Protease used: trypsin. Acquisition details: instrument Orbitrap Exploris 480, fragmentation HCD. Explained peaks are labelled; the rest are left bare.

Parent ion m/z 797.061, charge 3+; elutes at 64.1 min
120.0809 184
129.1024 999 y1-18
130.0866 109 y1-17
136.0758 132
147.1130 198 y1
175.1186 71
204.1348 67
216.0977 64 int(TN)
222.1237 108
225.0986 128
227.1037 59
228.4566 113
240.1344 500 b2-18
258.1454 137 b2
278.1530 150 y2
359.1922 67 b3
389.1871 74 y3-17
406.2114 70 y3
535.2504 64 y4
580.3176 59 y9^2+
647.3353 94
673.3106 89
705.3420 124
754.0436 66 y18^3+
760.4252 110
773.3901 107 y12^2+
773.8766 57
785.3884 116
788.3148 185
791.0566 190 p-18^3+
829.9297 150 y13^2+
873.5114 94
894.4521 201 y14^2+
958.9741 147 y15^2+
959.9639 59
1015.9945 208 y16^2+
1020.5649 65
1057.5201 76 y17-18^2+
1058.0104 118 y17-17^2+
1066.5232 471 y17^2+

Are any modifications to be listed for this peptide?
No, none to report.

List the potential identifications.
EKTNEELQEELRNLQEQMK, 99%